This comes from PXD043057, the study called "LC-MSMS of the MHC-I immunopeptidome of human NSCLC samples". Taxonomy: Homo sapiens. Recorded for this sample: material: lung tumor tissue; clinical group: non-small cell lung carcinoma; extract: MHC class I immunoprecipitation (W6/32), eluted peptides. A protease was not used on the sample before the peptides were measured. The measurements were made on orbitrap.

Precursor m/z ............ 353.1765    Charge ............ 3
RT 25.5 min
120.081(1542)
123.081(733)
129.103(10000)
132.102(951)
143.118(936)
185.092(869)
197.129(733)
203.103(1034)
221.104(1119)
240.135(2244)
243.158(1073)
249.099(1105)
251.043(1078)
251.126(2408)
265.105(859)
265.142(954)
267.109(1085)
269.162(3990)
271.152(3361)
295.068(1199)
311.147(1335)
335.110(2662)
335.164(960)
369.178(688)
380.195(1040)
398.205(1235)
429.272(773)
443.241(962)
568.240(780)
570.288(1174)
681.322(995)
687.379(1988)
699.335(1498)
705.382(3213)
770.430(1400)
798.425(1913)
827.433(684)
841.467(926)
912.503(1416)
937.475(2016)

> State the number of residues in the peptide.
Residue count: 9.

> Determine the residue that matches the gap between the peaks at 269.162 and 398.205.
Between the peaks lies a gap of 129.043, matching glutamate (E), for which the residue mass is 129.043.

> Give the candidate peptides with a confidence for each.
1) TEKETAEHL | 99%

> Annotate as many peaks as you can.
132.102 → y_1
269.162 → y_2
398.205 → y_3
570.288 → y_5
699.335 → y_6
827.433 → y_7
380.195 → y_3-H2O
681.322 → y_6-H2O
203.103 → a_2

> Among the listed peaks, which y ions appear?
y1, y2, y3, y5, y6 and y7.

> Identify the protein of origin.
Liprin-beta-1 (PPFIBP1, Q86W92), residues 547 to 555.

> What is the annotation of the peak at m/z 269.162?
Identity of m/z 269.162: y_2 - the last 2 residues (HL), charge 1+.

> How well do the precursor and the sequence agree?
Taking 353.1769 as the calculated m/z, the error equals -1.0 ppm.